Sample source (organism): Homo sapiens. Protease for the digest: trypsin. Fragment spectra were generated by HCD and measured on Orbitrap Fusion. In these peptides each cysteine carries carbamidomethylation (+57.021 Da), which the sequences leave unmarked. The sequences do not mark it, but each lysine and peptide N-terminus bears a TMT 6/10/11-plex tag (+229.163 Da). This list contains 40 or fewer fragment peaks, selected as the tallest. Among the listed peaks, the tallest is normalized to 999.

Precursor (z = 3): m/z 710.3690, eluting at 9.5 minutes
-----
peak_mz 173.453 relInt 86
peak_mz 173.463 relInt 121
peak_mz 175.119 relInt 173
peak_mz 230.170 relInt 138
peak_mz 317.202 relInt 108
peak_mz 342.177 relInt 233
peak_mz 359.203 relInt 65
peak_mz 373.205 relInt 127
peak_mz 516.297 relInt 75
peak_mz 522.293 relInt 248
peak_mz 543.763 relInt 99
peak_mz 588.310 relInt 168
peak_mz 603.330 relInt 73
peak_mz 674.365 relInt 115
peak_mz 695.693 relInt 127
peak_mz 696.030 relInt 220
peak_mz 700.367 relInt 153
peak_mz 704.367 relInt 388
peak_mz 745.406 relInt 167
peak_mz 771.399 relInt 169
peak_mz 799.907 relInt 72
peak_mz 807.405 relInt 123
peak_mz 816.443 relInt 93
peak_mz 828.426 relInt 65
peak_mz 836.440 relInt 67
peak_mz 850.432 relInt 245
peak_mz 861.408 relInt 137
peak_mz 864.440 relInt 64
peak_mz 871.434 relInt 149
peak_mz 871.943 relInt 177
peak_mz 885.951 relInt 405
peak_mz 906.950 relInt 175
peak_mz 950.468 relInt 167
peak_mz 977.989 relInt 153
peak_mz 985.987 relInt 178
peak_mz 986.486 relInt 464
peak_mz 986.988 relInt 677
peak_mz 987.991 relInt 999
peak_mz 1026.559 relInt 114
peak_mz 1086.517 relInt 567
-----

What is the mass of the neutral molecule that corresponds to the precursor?
It is 2128.085 Da, since (m/z − 1.00728) × 3 gives that value.

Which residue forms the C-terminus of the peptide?
Arginine, R.

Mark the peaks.
175.119 = y1, 359.203 = y3, 588.310 = y6, 861.408 = y9, 1086.517 = y11, 543.763 = y11^2+, 807.405 = y17^2+, 871.434 = y18^2+, 906.950 = y19^2+, 317.202 = b1, 516.297 = b3, 603.330 = b4, 674.365 = b5, 745.406 = b6, 816.443 = b7, 522.293 = b9^2+, 771.399 = b14^2+, 799.907 = b15^2+, 850.432 = b16^2+, 885.951 = b17^2+, 977.989 = b19^2+, 342.177 = y3-NH3, 1026.559 = b9-NH3, 704.367 = precursor-H2O^3+, 230.170 = whole tag, 871.943 = y18^2+ isotope

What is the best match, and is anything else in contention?
- SAQSAAAARPQGSEGTAPSR (confident, 99%)

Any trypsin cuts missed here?
None.

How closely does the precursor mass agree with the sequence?
+1.3 ppm, based on a calculated m/z of 710.3681.